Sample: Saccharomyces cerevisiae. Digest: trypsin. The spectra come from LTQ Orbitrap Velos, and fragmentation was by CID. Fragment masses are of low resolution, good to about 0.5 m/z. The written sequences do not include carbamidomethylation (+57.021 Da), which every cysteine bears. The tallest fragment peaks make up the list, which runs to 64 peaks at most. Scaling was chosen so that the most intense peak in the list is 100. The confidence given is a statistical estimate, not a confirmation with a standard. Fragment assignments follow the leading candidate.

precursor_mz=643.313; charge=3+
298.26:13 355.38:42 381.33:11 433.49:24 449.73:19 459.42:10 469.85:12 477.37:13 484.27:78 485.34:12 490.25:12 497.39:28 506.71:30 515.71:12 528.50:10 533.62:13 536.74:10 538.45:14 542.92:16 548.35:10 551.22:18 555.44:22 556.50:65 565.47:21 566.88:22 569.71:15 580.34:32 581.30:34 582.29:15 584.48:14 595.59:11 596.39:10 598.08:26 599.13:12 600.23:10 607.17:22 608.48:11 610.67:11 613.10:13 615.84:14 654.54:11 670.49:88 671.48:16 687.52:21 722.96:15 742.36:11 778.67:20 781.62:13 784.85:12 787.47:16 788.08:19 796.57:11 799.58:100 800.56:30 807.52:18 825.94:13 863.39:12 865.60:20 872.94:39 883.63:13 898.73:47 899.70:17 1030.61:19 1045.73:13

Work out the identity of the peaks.
298.26 [y2 +LR[Label:13C(6)15N(4)]], 355.38 [y3 +G], 484.27 [y4 +E], 555.44 [y5 +A], 670.49 [y6 +D], 799.58 [y7 +E], 898.73 [y8 +V], 1045.73 [y9 +F], 566.88 [y10(2+) +S], 581.30 [b5], 796.57 [b8 +GGT], 883.63 [b9 +S], 1030.61 [b10 +F], 565.47 [b11(2+) +V], 687.52 [b13(2+) +ED], 722.96 [b14(2+) +A], 787.47 [b15(2+) +E], 538.45 [y5-NH3], 556.50 [b11-H2O(2+)], 485.34 [y4 M+1], 582.29 [b5 M+1], 671.48 [y6 M+1], 800.56 [y7 M+1], 899.70 [y8 M+1]

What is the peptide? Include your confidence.
- VHACIGGTSFVEDAEGLR[Label:13C(6)15N(4)] (99%)

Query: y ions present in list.
y2, y3, y4, y5, y6, y7, y8, y9 and y10.

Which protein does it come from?
ATP-dependent RNA helicase eIF4A (TIF1, P10081), residues 121 to 138.